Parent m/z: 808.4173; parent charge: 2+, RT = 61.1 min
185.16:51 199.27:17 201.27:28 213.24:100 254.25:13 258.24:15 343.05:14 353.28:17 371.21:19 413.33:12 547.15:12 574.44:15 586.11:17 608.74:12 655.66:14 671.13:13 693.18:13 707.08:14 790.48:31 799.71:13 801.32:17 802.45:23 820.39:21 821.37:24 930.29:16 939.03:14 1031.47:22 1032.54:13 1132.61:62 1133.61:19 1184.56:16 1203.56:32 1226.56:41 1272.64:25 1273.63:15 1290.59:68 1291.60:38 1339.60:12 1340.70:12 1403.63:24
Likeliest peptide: VLISATTENTYLM[+31.9898]K (prob. 85%)
PTMs: dioxidation on M13 | Precursor mass error: +1.6 ppm | Intensity explained: 57% | Cleavages seen: 8 of 13
Explained peaks: 185.16 a2+ | 213.24 b2+ | 413.33 b4+ | 586.11 y4+ | 799.71 parent-H2O++ | 801.32 y6+ | 930.29 y7+ | 1031.47 y8+ | 1032.54 y8+ iso1 | 1132.61 y9+ | 1133.61 y9+ iso1 | 1203.56 y10+ | 1272.64 y11-H2O+ | 1273.63 y11-H2O+ iso1 | 1290.59 y11+ | 1291.60 y11+ iso1 | 1403.63 y12+

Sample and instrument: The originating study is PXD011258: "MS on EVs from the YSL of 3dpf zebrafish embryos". The origin of the sample is Danio rerio. Enzymatic digestion was performed using trypsin. Instrument: LTQ Orbitrap; fragmentation: HCD. Fragments were measured at unit resolution, so match them within 0.5 m/z.